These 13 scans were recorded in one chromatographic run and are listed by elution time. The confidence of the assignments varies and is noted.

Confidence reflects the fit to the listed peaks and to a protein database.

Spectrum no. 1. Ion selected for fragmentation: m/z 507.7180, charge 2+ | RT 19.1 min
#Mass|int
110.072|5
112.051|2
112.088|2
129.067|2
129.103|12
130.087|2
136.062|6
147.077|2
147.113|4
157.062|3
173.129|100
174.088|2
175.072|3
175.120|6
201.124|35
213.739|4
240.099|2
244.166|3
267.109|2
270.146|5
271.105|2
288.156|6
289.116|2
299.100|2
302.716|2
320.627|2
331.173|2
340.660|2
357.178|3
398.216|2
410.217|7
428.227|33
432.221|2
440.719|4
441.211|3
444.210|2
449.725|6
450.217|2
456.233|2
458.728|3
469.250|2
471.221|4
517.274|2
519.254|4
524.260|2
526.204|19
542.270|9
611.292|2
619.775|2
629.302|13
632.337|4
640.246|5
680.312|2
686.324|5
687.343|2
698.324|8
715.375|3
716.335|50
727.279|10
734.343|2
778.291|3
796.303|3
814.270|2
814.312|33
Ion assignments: [(175.12, "y1 +R"), (526.20, "y4 +PSS[+79.9663]"), (640.25, "y5 +N"), (320.63, "y5(2+)"), (727.28, "y6 +S"), (814.31, "y7 +S"), (201.12, "b2 +SL"), (288.16, "b3 +S"), (331.17, "y3-98"), (428.23, "y4-98"), (542.27, "y5-98"), (629.30, "y6-98"), (716.34, "y7-98"), (796.30, "y7-18"), (270.15, "b3-18"), (357.18, "b4-18"), (471.22, "b5-18"), (173.13, "a2"), (458.73, "p-98(2+)"), (147.08, "internal SS-28"), (157.06, "internal SS-18"), (175.07, "internal SS"), (271.11, "internal SSN-18"), (289.12, "internal SSN"), (112.09, "imm R-17")]
Candidate peptides:
1. SLSSNPSS[+79.9663]R (0.60)
2. SLSSNPS[+79.9663]SR (0.35)
Too few site-determining ions to place the modification firmly.
Precursor neutral mass: 1013.421 Da

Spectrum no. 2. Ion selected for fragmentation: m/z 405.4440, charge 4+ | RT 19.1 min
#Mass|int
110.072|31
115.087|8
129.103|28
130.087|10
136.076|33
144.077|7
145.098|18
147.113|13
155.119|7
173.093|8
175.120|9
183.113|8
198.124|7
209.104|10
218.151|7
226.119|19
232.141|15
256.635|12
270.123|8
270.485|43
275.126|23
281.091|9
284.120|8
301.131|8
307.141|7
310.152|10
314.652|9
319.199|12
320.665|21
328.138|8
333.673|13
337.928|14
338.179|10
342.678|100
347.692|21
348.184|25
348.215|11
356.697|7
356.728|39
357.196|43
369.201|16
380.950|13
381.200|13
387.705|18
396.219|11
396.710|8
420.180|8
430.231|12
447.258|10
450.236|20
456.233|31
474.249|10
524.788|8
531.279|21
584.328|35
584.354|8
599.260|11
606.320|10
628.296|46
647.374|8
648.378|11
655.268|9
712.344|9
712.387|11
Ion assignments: [(175.12, "y1 +R"), (232.14, "y2 +G"), (369.20, "y3 +H"), (456.23, "y4 +S"), (584.33, "y5 +K"), (712.39, "y6 +Q"), (356.70, "y6(2+)"), (270.49, "y7(3+) +P"), (173.09, "b2 +TA"), (310.15, "b3 +H"), (347.69, "y6-18(2+)"), (348.18, "y6-17(2+)"), (396.22, "y7-18(2+)"), (396.71, "y7-17(2+)"), (524.79, "y10-98(2+)"), (606.32, "y11-98(2+)"), (599.26, "b6-98"), (712.34, "b7-98"), (145.10, "a2"), (380.95, "p-98(4+)"), (110.07, "imm H"), (136.08, "imm Y"), (381.20, "p-98(4+)+i")]
Candidate peptides:
1. TAHYGS[+79.9663]LPQKSHGR (0.99)
Intensity explained: 37%
Precursor neutral mass: 1617.747 Da

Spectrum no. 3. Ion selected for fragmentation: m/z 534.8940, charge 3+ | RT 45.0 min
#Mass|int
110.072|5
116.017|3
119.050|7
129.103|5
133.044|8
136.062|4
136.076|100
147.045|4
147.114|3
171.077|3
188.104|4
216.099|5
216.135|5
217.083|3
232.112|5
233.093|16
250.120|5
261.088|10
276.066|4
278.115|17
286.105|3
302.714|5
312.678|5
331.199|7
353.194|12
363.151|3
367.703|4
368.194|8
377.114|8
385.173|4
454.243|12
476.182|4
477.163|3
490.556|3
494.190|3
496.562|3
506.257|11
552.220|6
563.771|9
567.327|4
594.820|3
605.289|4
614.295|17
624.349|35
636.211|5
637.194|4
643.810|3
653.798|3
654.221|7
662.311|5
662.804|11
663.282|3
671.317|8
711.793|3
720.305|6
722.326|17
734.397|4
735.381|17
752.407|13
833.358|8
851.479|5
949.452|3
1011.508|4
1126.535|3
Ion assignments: [(147.11, "y1 +K"), (552.22, "y4 +THS[+79.9663]"), (722.33, "y6 +GL"), (949.45, "y8 +VQ"), (663.28, "y11(2+) +TDC[+57.0215]"), (720.31, "y12(2+) +N"), (278.12, "b2 +YN"), (494.19, "b4 +TD"), (654.22, "b5 +C[+57.0215]"), (129.10, "y1-18"), (216.14, "y2-98"), (353.19, "y3-98"), (217.08, "y3-18(2+)"), (454.24, "y4-98"), (567.33, "y5-98"), (624.35, "y6-98"), (312.68, "y6-98(2+)"), (752.41, "y7-98"), (833.36, "y7-17"), (851.48, "y8-98"), (1011.51, "y9-98"), (506.26, "y9-98(2+)"), (1126.54, "y10-98"), (563.77, "y10-98(2+)"), (614.30, "y11-98(2+)"), (671.32, "y12-98(2+)"), (711.79, "y12-17(2+)"), (261.09, "b2-17"), (476.18, "b4-18"), (477.16, "b4-17"), (636.21, "b5-18"), (637.19, "b5-17"), (250.12, "a2"), (188.10, "internal NT-28"), (216.10, "internal NT"), (276.07, "internal DC[+57.0215]"), (377.11, "internal TDC[+57.0215]"), (110.07, "imm H"), (133.04, "imm C(cam)"), (136.08, "imm Y")]
Candidate peptides:
1. YNTDC[+57.0215]VQGLTHS[+79.9663]K (0.98)
Intensity explained: 75%
Precursor neutral mass: 1601.660 Da

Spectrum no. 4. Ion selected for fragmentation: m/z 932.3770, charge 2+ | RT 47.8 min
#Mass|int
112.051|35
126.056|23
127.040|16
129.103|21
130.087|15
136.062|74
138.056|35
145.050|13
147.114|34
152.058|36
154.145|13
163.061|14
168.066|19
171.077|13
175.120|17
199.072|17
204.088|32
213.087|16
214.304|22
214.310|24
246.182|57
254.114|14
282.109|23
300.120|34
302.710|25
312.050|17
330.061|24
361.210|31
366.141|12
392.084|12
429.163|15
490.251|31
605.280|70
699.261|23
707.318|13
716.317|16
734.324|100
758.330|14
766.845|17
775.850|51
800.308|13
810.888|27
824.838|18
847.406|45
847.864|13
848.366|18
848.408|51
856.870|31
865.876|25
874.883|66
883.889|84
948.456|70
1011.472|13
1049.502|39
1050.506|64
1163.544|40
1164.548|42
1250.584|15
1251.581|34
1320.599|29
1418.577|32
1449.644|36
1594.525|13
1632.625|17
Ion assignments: [(147.11, "y1 +K"), (246.18, "y2 +V"), (361.21, "y3 +D"), (490.25, "y4 +E"), (605.28, "y5 +D"), (734.32, "y6 +E"), (847.41, "y7 +I"), (948.46, "y8 +T"), (1049.50, "y9 +T"), (1163.54, "y10 +N"), (1250.58, "y11 +S"), (129.10, "y1-18"), (130.09, "y1-17"), (716.32, "y6-18"), (199.07, "b2-18"), (300.12, "b3-98"), (429.16, "b4-98"), (1164.55, "y10+i")]
Candidate peptides:
1. EST[+79.9663]ESSNTTIEDEDVK (0.40)
2. ES[+79.9663]TESSNTTIEDEDVK (0.30)
3. ESTES[+79.9663]SNTTIEDEDVK (0.30)
Too few site-determining ions to place the modification firmly.
Precursor neutral mass: 1862.739 Da

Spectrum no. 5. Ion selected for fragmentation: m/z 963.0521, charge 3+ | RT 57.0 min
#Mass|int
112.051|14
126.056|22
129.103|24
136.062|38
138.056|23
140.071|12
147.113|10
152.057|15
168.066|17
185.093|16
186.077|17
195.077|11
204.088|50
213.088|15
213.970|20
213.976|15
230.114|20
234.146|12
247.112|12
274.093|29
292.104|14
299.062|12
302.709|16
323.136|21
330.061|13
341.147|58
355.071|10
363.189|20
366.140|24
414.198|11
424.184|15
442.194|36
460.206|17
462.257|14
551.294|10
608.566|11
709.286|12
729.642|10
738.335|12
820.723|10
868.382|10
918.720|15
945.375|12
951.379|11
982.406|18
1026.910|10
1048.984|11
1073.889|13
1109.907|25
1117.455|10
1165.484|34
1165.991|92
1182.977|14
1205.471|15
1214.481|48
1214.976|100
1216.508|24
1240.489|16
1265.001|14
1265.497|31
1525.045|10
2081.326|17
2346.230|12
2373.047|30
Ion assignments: [(147.11, "y1 +K"), (234.15, "y2 +S"), (363.19, "y3 +E"), (462.26, "y4 +V"), (738.34, "y6 +EM[+15.9949]"), (982.41, "y8 +DE"), (1240.49, "y10 +EE"), (1073.89, "y17(2+)"), (1214.48, "y20(2+) +PLA"), (1265.00, "y21(2+) +T"), (460.21, "b4"), (129.10, "y1-18"), (1165.48, "y20-98(2+)"), (1205.47, "y20-18(2+)"), (213.09, "b2-18"), (341.15, "b3-18"), (442.19, "b4-18"), (1165.99, "y20-98(2+)+i"), (1214.98, "y20(2+)+i"), (1265.50, "y21(2+)+i")]
Candidate peptides:
1. ETQTPLATHQS[+79.9663]EEDEEDEEM[+15.9949]VESK (0.65)
2. ETQTPLAT[+79.9663]HQSEEDEEDEEM[+15.9949]VESK (0.25)
Too few site-determining ions to place the modification firmly.
Precursor neutral mass: 2886.134 Da

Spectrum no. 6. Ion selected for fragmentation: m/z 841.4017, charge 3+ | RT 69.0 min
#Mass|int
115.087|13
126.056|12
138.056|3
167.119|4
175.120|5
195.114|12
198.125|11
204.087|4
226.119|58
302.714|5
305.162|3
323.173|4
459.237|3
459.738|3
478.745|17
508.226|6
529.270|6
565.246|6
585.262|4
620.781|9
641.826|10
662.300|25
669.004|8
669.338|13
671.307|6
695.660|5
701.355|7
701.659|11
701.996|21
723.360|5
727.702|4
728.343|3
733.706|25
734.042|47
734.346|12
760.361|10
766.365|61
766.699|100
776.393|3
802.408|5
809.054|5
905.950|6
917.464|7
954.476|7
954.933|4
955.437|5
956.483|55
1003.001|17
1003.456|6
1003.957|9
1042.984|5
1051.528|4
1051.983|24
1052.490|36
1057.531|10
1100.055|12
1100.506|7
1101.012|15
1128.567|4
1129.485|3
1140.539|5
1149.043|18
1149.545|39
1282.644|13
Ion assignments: [(175.12, "y1 +R"), (802.41, "y8"), (956.48, "y10 +PG"), (478.75, "y10(2+)"), (1057.53, "y11 +T"), (529.27, "y11(2+)"), (1128.57, "y12 +A"), (1282.64, "y14 +PG"), (641.83, "y14(2+)"), (954.93, "y20(2+)"), (1003.46, "y21(2+) +P"), (1051.98, "y22(2+) +P"), (1149.04, "y24(2+) +PP"), (766.37, "y24(3+)"), (809.05, "y25(3+) +Q"), (226.12, "b2 +PQ"), (323.17, "b3 +P"), (620.78, "b12(2+)"), (905.95, "y20-98(2+)"), (954.48, "y21-98(2+)"), (1003.00, "y22-98(2+)"), (1042.98, "y22-18(2+)"), (1051.53, "y23-98(2+)"), (1100.06, "y24-98(2+)"), (1140.54, "y24-17(2+)"), (305.16, "b3-18"), (1101.01, "b24-18(2+)"), (198.13, "a2"), (766.70, "y24(3+)+i"), (955.44, "y20(2+)+i"), (1003.96, "y21(2+)+i"), (1052.49, "y22(2+)+i"), (1149.55, "y24(2+)+i")]
Candidate peptides:
1. PQPPPPPPGAHS[+79.9663]PGATPGPGTATAER (0.90)
Intensity explained: 66%
Precursor neutral mass: 2521.183 Da

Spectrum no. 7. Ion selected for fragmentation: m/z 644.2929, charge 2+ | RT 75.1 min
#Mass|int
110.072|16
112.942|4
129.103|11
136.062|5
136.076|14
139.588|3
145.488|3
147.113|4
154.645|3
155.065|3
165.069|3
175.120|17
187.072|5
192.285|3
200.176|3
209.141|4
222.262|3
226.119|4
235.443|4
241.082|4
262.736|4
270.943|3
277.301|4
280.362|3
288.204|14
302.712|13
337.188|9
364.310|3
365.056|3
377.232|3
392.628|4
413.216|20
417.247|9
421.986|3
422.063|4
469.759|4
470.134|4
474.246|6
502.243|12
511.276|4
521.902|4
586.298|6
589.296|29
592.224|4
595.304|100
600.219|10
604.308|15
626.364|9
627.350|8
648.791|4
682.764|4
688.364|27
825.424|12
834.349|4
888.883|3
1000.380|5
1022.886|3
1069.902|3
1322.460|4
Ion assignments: [(175.12, "y1 +R"), (288.20, "y2 +I"), (417.25, "y3 +E"), (589.30, "y5 +GD"), (688.36, "y6 +V"), (825.42, "y7 +H"), (413.22, "y7(2+)"), (469.76, "y8(2+) +L"), (600.22, "b5"), (1000.38, "b9"), (511.28, "y9-98(2+)"), (502.24, "b5-98"), (595.30, "p-98(2+)"), (110.07, "imm H")]
Candidate peptides:
1. [-17.0265]-QGT[+79.9663]LHVGDEIR (0.99)
Intensity explained: 56%
Precursor neutral mass: 1286.571 Da

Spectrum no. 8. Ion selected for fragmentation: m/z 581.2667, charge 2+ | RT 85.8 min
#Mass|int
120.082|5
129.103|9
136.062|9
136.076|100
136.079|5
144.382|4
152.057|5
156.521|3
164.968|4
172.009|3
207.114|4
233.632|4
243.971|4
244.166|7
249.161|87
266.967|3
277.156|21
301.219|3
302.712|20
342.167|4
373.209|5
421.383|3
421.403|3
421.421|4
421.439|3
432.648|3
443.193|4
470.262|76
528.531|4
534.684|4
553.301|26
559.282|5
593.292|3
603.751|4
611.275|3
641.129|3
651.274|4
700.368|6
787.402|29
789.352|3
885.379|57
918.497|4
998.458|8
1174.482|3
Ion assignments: [(373.21, "y3 +PEK"), (470.26, "y4 +P"), (651.27, "y5 +T[+79.9663]"), (885.38, "y7 +SF"), (443.19, "y7(2+)"), (998.46, "y8 +L"), (277.16, "b2 +YL"), (129.10, "y1-18"), (553.30, "y5-98"), (700.37, "y6-98"), (787.40, "y7-98"), (249.16, "a2"), (120.08, "imm F"), (136.08, "imm Y")]
Candidate peptides:
1. YLSFT[+79.9663]PPEK (0.99)
Intensity explained: 77%
Precursor neutral mass: 1160.519 Da

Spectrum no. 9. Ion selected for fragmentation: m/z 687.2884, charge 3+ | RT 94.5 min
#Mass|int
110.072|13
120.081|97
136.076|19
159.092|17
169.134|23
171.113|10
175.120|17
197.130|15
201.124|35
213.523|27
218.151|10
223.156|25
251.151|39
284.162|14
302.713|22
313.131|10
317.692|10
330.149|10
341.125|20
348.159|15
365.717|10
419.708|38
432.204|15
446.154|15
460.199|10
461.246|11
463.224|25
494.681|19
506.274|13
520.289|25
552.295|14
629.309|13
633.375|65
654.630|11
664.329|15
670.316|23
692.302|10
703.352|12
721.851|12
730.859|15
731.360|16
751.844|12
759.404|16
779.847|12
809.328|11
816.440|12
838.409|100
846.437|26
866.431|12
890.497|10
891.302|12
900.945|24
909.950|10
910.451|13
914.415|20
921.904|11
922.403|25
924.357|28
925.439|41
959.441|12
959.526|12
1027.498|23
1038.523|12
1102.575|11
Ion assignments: [(218.15, "y2 +AK"), (670.32, "y6"), (838.41, "y8 +PA"), (419.71, "y8(2+)"), (925.44, "y9 +S"), (463.22, "y9(2+)"), (1038.52, "y10 +L"), (751.84, "y14(2+)"), (201.12, "y2-17"), (460.20, "b4-98"), (809.33, "b7-98"), (924.36, "b8-98"), (654.63, "p-98(3+)"), (110.07, "imm H"), (120.08, "imm F"), (136.08, "imm Y"), (159.09, "imm W")]
Candidate peptides:
1. FS[+79.9663]GWYDADLSPAGHEEAK (0.90)
Intensity explained: 39%
Precursor neutral mass: 2058.843 Da

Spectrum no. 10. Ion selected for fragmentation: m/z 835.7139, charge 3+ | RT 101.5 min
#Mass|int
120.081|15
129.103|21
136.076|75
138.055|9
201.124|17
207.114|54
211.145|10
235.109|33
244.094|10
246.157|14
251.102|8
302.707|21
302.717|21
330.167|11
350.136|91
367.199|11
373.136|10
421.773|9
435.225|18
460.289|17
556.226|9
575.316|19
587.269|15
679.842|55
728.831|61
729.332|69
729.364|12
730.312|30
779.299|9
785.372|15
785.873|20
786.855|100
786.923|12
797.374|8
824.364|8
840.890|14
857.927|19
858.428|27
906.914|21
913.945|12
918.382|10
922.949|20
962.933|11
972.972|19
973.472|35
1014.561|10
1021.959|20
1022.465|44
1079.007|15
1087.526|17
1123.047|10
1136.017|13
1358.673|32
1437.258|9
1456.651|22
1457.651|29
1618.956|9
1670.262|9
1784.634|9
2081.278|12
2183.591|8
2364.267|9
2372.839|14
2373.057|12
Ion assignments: [(246.16, "y2 +AR"), (460.29, "y4 +TI"), (575.32, "y5 +D"), (1456.65, "y12"), (728.83, "y12(2+)"), (785.37, "y13(2+) +L"), (906.91, "y15(2+) +DQ"), (1021.96, "y17(2+) +TE"), (1136.02, "y19(2+) +DL"), (235.11, "b2 +YA"), (350.14, "b3 +D"), (1014.56, "y9-98"), (1358.67, "y12-98"), (679.84, "y12-98(2+)"), (840.89, "y14-17(2+)"), (857.93, "y15-98(2+)"), (962.93, "y16-17(2+)"), (972.97, "y17-98(2+)"), (918.38, "b8-18"), (207.11, "a2"), (211.15, "internal LP"), (244.09, "internal DQ"), (330.17, "internal DLT"), (373.14, "internal EDQ"), (136.08, "imm Y"), (729.33, "y12(2+)+i"), (785.87, "y13(2+)+i"), (858.43, "y15-98(2+)+i"), (973.47, "y17-98(2+)+i"), (1022.47, "y17(2+)+i"), (1457.65, "y12+i")]
Candidate peptides:
1. YADLTEDQLPSC[+57.0215]ES[+79.9663]LKDTIAR (0.90)
2. YADLTEDQLPS[+79.9663]C[+57.0215]ESLKDTIAR (0.10)
Too few site-determining ions to place the modification firmly.
Intensity explained: 63%
Precursor neutral mass: 2504.120 Da

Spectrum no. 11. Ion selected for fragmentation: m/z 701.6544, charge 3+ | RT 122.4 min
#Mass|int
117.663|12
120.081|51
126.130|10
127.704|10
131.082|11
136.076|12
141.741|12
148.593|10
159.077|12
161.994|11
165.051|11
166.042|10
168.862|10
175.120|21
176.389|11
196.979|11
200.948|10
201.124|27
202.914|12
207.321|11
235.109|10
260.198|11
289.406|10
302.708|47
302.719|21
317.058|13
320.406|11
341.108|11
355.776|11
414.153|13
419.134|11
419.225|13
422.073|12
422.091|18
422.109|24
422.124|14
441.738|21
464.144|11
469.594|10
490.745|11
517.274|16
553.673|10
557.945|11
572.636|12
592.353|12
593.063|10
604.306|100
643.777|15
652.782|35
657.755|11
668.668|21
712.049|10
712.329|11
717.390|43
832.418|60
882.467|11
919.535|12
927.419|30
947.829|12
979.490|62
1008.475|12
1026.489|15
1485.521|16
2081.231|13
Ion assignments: [(175.12, "y1 +R"), (517.27, "y4 +NLD"), (604.31, "y5 +S"), (717.39, "y6 +I"), (832.42, "y7 +D"), (979.49, "y8 +F"), (159.08, "b2 +GT"), (712.33, "b9-98"), (927.42, "b12-98"), (1026.49, "b13-98"), (131.08, "a2"), (120.08, "imm F")]
Candidate peptides:
1. GTGGVDT[+79.9663]AATGGVFDISNLDR (0.45)
2. GTGGVDTAAT[+79.9663]GGVFDISNLDR (0.40)
Too few site-determining ions to place the modification firmly.
Precursor neutral mass: 2101.941 Da

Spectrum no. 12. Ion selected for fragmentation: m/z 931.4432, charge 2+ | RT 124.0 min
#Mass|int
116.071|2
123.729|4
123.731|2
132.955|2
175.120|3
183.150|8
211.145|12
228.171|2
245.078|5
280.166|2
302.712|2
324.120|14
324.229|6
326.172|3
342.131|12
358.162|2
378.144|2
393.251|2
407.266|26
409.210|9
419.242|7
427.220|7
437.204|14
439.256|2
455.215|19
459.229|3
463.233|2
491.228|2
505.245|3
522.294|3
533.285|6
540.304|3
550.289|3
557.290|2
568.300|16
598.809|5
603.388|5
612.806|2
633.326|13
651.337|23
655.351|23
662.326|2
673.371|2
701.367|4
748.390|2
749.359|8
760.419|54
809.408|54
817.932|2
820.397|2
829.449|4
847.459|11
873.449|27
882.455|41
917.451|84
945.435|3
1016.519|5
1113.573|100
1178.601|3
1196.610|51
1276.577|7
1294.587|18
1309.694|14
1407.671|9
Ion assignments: [(175.12, "y1 +R"), (419.24, "y3 +PF"), (533.29, "y4 +N"), (662.33, "y5 +E"), (749.36, "y6 +S"), (820.40, "y7 +A"), (917.45, "y8 +P"), (459.23, "y8(2+)"), (1016.52, "y9 +V"), (1113.57, "y10 +P"), (557.29, "y10(2+)"), (1294.59, "y11 +T[+79.9663]"), (1407.67, "y12 +L"), (809.41, "y14(2+) +PL"), (245.08, "b2 +ED"), (342.13, "b3 +P"), (455.22, "b4 +L"), (568.30, "b5 +L"), (945.44, "b8 +T[+79.9663]PV"), (1196.61, "y11-98"), (1276.58, "y11-18"), (598.81, "y11-98(2+)"), (1309.69, "y12-98"), (655.35, "y12-98(2+)"), (760.42, "y14-98(2+)"), (817.93, "y15-98(2+)"), (324.12, "b3-18"), (437.20, "b4-18"), (550.29, "b5-18"), (651.34, "b6-98"), (748.39, "b7-98"), (847.46, "b8-98"), (427.22, "a4"), (540.30, "a5"), (882.46, "p-98(2+)"), (183.15, "internal PL-28"), (211.15, "internal PL"), (324.23, "internal PLL"), (326.17, "internal DPL"), (378.14, "internal T[+79.9663]PV"), (439.26, "internal DPLL"), (491.23, "internal LT[+79.9663]PV"), (505.25, "internal PLLT[+79.9663]"), (701.37, "internal PLLT[+79.9663]PV")]
Candidate peptides:
1. EDPLLT[+79.9663]PVPASENPFR (0.99)
Intensity explained: 85%
Precursor neutral mass: 1860.872 Da

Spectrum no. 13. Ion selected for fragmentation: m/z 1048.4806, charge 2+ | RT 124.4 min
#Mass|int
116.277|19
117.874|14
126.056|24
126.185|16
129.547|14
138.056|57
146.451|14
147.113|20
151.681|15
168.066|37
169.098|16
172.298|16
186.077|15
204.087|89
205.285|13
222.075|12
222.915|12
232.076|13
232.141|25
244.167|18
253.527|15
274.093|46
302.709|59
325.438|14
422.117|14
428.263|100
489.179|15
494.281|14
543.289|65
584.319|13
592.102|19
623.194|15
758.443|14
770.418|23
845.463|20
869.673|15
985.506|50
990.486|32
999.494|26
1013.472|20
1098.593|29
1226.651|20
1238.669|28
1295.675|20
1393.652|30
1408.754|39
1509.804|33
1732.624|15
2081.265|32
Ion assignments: [(232.14, "y2 +GR"), (428.26, "y4 +PV"), (543.29, "y5 +D"), (770.42, "y7 +NI"), (985.51, "y9 +TN"), (1098.59, "y10 +I"), (1226.65, "y11 +Q"), (1393.65, "y12 +S[+79.9663]"), (232.08, "b2 +AC[+57.0215]"), (489.18, "b5 +ADA"), (1295.68, "y12-98"), (1408.75, "y13-98"), (1509.80, "y14-98"), (1013.47, "b10-98"), (999.49, "p-98(2+)")]
Candidate peptides:
1. AC[+57.0215]ADATLS[+79.9663]QITNNIDPVGR (0.99)
Intensity explained: 39%
Precursor neutral mass: 2094.947 Da

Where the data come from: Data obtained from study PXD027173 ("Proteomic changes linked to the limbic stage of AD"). Sample origin: Homo sapiens. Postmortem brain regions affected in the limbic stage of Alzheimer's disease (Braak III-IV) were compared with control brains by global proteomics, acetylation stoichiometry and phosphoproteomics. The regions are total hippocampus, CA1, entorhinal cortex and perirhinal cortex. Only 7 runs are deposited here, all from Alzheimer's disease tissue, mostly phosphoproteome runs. Recorded for this sample: material: brain tissue, perirhinal cortex; clinical group: Alzheimer's disease (Braak stage III-IV); extract: Fe(III)-IMAC phosphopeptide enrichment. The protease used was trypsin. Recorded with HCD fragmentation (instrument: Q Exactive HF).